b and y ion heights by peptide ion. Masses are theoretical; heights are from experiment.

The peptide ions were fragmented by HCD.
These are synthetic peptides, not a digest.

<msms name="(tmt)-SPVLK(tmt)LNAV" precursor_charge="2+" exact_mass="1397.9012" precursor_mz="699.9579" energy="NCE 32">
<mz>1082.7135 985.6607 983.6653 886.5923 773.5082 641.4184 626.4075 605.8998 548.8784 541.8604 513.3234 493.3340 492.3363 317.2022 303.1663</mz>
<intensity>310 20 20 60 100 480 100 540 290 80 100 30 300 1000 10</intensity>
<label>"y8" "y7" "b5" "y6" "y5" "b8(2+)" "b4" "b7(2+)" "b6(2+)" "y8(2+)" "b3" "y7(2+)" "b5(2+)" "b1" "y3"</label>
</msms>

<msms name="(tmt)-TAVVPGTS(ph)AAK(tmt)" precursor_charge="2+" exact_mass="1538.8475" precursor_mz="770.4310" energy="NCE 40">
<mz>940.4702 754.4661 600.3918 518.3500 501.3234 447.3128 402.2550 376.2757 331.2179</mz>
<intensity>10 10 480 100 1000 120 740 390 250</intensity>
<label>"y7" "b6" "b4" "y3" "b3" "y2" "b2" "y1" "b1"</label>
</msms>

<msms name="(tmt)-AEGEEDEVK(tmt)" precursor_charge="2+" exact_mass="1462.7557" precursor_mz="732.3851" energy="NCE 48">
<mz>1088.4945 989.4261 860.3835 848.4563 745.3566 719.4137 616.3140 604.3867 487.2714 475.3441 430.2499 376.2757 301.2073</mz>
<intensity>40 250 1000 70 220 100 440 320 350 410 750 860 940</intensity>
<label>"b8" "b7" "b6" "y5" "b5" "y4" "b4" "y3" "b3" "y2" "b2" "y1" "b1"</label>
</msms>

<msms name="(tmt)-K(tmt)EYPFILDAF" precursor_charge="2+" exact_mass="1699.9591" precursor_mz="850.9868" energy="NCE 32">
<mz>1464.8502 1349.8234 1236.7393 1123.6552 879.5340 822.4396 768.4473 732.9288 716.4707 675.4153 618.8733 587.4281 562.3312 237.1234 166.0863</mz>
<intensity>10 20 50 50 70 10 220 1000 40 230 480 20 360 30 20</intensity>
<label>"b8" "b7" "b6" "b5" "b3" "y7" "b9(2+)" "b8(2+)" "b2" "b7(2+)" "b6(2+)" "b1" "b5(2+)" "y2" "y1"</label>
</msms>

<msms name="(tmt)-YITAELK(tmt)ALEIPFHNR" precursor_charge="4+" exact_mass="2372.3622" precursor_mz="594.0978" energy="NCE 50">
<mz>1277.7870 1025.5527 920.5291 912.4686 807.4450 783.4260 731.4577 678.4024 674.9156 670.3420 639.3971 607.3653 573.2892 506.3176 426.2208 393.2336 335.6746 289.1619 287.1483 224.1188 213.6140 175.1190</mz>
<intensity>20 30 190 60 810 80 60 510 320 780 760 620 430 690 450 1000 80 240 60 40 120 650</intensity>
<label>"b7" "y8" "b6" "y7" "b5" "y6" "b9(2+)" "b4" "b8(2+)" "y5" "b7(2+)" "b3" "y4" "b2" "y3" "b1" "y5(2+)" "y2" "y4(2+)" "y5(3+)" "y3(2+)" "y1"</label>
</msms>

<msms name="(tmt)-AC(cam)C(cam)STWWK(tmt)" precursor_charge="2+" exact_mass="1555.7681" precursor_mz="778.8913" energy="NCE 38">
<mz>1256.5753 1181.5070 1096.5447 995.4276 936.5141 849.4821 809.3483 748.4344 708.3007 621.2686 562.3550 461.2380 376.2757 301.2073</mz>
<intensity>170 150 200 490 190 180 690 430 320 180 810 340 1000 480</intensity>
<label>"y7" "b7" "y6" "b6" "y5" "y4" "b5" "y3" "b4" "b3" "y2" "b2" "y1" "b1"</label>
</msms>

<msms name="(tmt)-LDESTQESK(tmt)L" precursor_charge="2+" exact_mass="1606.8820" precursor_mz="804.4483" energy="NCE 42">
<mz>1265.6422 1150.6154 1119.5367 1032.5046 1021.5727 934.5406 903.4621 833.4930 775.4035 738.9009 705.4344 674.3558 587.3238 576.3918 489.3598 458.2812 343.2543</mz>
<intensity>50 50 70 130 60 60 120 80 150 30 140 240 330 360 200 1000 380</intensity>
<label>"y9" "y8" "b8" "b7" "y7" "y6" "b6" "y5" "b5" "b9(2+)" "y4" "b4" "b3" "y3" "y2" "b2" "b1"</label>
</msms>

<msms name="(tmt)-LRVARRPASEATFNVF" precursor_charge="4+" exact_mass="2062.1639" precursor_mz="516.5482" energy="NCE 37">
<mz>900.0155 842.9941 769.4598 718.9360 683.4175 633.3689 600.3461 562.3318 513.3090 491.3352 479.6264 455.9474 265.1547 166.0863</mz>
<intensity>100 50 30 20 20 10 1000 240 180 20 80 80 40 410</intensity>
<label>"b14(2+)" "b13(2+)" "b12(2+)" "b11(2+)" "b10(2+)" "b15(3+)" "b14(3+)" "b13(3+)" "b12(3+)" "b6(2+)" "b11(3+)" "b10(3+)" "y2" "y1"</label>
</msms>